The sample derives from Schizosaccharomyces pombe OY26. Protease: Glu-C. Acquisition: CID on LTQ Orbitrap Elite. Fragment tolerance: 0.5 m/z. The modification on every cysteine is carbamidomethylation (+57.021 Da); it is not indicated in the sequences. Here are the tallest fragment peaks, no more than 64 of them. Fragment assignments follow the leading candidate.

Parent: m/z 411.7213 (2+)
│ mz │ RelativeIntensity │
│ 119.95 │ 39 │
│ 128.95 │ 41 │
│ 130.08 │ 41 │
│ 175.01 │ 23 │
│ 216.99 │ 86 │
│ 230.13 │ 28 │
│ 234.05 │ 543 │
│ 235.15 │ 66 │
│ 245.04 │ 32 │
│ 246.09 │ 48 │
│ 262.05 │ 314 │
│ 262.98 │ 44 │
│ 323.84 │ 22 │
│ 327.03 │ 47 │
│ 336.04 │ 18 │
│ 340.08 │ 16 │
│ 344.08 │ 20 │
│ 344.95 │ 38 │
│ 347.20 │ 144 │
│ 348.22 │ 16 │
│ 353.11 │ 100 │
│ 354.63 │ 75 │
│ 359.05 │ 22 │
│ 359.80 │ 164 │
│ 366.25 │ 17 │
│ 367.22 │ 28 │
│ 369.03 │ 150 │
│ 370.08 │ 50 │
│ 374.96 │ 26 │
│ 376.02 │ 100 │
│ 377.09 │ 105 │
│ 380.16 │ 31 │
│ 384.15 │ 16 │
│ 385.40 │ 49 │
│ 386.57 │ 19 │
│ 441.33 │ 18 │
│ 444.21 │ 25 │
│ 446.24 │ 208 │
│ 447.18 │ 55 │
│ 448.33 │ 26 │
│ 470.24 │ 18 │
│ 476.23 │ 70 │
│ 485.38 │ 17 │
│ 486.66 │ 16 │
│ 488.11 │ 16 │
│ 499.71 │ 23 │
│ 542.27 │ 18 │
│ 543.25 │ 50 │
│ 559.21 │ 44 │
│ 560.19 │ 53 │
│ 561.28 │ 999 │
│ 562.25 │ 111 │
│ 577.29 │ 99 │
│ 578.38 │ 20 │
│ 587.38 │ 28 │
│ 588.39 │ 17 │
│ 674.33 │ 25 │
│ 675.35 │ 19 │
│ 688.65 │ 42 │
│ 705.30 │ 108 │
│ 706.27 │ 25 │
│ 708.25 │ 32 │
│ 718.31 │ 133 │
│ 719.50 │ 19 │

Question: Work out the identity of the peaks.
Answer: 246.09 is y2 +KV, 347.20 is y3 +T, 446.24 is y4 +V, 561.28 is y5 +D, 708.25 is y6 +F, 354.63 is y6(2+), 262.05 is b2 +NF, 377.09 is b3 +D, 476.23 is b4 +V, 577.29 is b5 +T, 705.30 is b6 +K, 353.11 is b6(2+), 543.25 is y5-H2O, 245.04 is b2-NH3, 359.05 is b3-H2O, 559.21 is b5-H2O, 560.19 is b5-NH3, 234.05 is a2, 119.95 is imm F, 447.18 is y4 iso1, 562.25 is y5 iso1, 578.38 is b5 iso1, 706.27 is b6 iso1

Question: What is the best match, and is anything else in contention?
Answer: NFDVTKV [secure, 99%]

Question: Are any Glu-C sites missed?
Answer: None present.

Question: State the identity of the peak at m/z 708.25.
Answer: The peak at m/z 708.25 is the ion y6, which here means the last 6 residues (FDVTKV), charge 1+.

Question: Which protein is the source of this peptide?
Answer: Putative uncharacterized hydrolase C1020.07 (SPCC1020.07, O59760), residues 230 to 236.